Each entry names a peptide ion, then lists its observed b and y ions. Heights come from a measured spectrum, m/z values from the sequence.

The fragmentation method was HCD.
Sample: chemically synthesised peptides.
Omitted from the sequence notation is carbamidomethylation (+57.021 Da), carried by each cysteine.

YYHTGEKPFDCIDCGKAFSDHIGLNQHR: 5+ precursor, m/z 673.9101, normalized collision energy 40
175.119 46 <y1>
312.178 11 <y2>
327.134 3 <b2>
334.185 5 <y5^2+>
362.696 3 <y6^2+>
419.238 5 <y7^2+>
440.236 11 <y3>
464.193 19 <b3>
487.768 6 <y8^2+>
554.279 20 <y4>
565.241 5 <b4>
588.797 5 <y10^2+>
662.331 5 <y11^2+>
667.363 16 <y5>
697.850 4 <y12^2+>
724.385 100 <y6>
837.469 27 <y7>
927.937 4 <y16^2+>
974.528 10 <y8>
984.479 4 <y17^2+>
1394.692 4 <y12>

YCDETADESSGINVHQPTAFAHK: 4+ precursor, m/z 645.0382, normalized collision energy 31
147.113 12 <y1>
284.172 20 <y2>
324.101 27 <b2>
355.209 7 <y3>
386.211 5 <y7^2+>
439.128 17 <b3>
502.277 9 <y4>
502.932 6 <y14^3+>
518.770 19 <y9^2+>
568.171 19 <b4>
568.304 10 <y10^2+>
573.314 9 <y5>
613.299 13 <y17^3+>
625.325 56 <y11^2+>
669.218 22 <b5>
674.362 5 <y6>
681.867 17 <y12^2+>
710.378 93 <y13^2+>
740.256 23 <b6>
753.894 100 <y14^2+>
771.415 72 <y7>
797.410 79 <y15^2+>
805.361 4 <y22^3+>
855.283 41 <b7>
861.932 12 <y16^2+>
899.473 15 <y8>
919.445 20 <y17^2+>
984.325 7 <b8>
1036.532 18 <y9>

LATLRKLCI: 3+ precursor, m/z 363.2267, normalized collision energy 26
132.102 100 <y1>
185.128 8 <b2>
292.133 12 <y2>
452.276 45 <y7^2+>
478.789 24 <b8^2+>
487.794 96 <y8^2+>
683.456 12 <b6>

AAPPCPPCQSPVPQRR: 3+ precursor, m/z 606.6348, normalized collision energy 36
143.081 2 <b2>
175.119 13 <y1>
278.669 2 <y4^2+>
556.331 6 <y4>
564.291 1 <y9^2+>
612.817 23 <y10^2+>
661.343 100 <y11^2+>
741.359 30 <y12^2+>
789.885 64 <y13^2+>
838.411 10 <y14^2+>

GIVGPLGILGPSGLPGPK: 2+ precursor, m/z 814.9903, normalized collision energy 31
147.113 18 <y1>
171.113 20 <b2>
244.166 16 <y2>
270.181 8 <b3>
301.187 8 <y3>
327.203 9 <b4>
398.240 70 <y4>
424.255 12 <b5>
511.324 5 <y5>
537.340 14 <b6>
568.345 4 <y6>
594.361 12 <b7>
651.893 20 <y14^2+>
680.403 15 <y15^2+>
707.445 15 <b8>
729.938 3 <y16^2+>
752.430 37 <y8>
809.452 100 <y9>
820.529 4 <b9>
922.536 78 <y10>
1035.620 17 <y11>
1092.641 37 <y12>
1302.778 14 <y14>
1359.799 15 <y15>

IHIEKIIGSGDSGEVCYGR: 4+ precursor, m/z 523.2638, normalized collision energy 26
175.119 3 <y1>
198.106 1 <y3^2+>
232.140 12 <y2>
251.150 18 <b2>
278.121 18 <y4^2+>
327.655 14 <y5^2+>
364.234 6 <b3>
367.732 1 <b6^2+>
395.204 43 <y3>
493.277 1 <b4>
555.234 100 <y4>
582.325 10 <b11^2+>
625.841 7 <b12^2+>
718.873 71 <b14^2+>
734.456 3 <b6>
768.407 7 <b15^2+>
783.345 3 <y6>
847.540 4 <b7>

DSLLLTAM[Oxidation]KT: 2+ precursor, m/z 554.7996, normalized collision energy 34
120.066 9 <y1>
203.066 44 <b2>
248.160 38 <y2>
316.150 100 <b3>
340.686 2 <y6^2+>
395.196 29 <y3>
397.228 1 <y7^2+>
429.234 34 <b4>
453.770 1 <y8^2+>
466.233 29 <y4>
542.318 3 <b5>
567.281 58 <y5>
643.366 1 <b6>
680.365 57 <y6>
714.403 1 <b7>
793.449 29 <y7>
906.533 4 <y8>

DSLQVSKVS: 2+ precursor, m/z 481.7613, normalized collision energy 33
106.050 13 <y1>
203.066 72 <b2>
205.118 25 <y2>
316.150 28 <b3>
324.190 5 <y6^2+>
333.213 54 <y3>
380.732 1 <y7^2+>
420.245 100 <y4>
424.248 2 <y8^2+>
444.209 32 <b4>
519.314 70 <y5>
543.277 12 <b5>
647.372 27 <y6>
760.456 5 <y7>
857.473 5 <b8>

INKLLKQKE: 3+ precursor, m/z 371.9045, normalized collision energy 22
148.060 4 <y1>
228.134 3 <b2>
276.155 2 <y2>
323.200 2 <y5^2+>
356.229 2 <b3>
404.214 3 <y3>
443.790 15 <y7^2+>
469.313 3 <b4>
483.827 3 <b8^2+>
500.811 100 <y8^2+>
532.309 3 <y4>
645.393 3 <y5>
758.477 5 <y6>

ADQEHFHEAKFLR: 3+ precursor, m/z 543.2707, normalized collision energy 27
175.119 25 <y1>
187.071 49 <b2>
288.203 9 <y2>
315.130 15 <b3>
317.705 33 <y5^2+>
382.227 15 <y6^2+>
433.183 24 <b7^2+>
435.271 40 <y3>
450.756 33 <y7^2+>
497.704 40 <b8^2+>
524.290 50 <y8^2+>
533.223 21 <b9^2+>
563.366 31 <y4>
581.231 14 <b5>
592.820 99 <y9^2+>
597.270 11 <b10^2+>
634.404 47 <y5>
657.341 100 <y10^2+>
721.370 76 <y11^2+>
727.347 6 <b12^2+>
763.446 38 <y6>
778.884 56 <y12^2+>
865.359 16 <b7>
900.505 20 <y7>
994.401 12 <b8>
1047.573 6 <y8>
1065.438 7 <b9>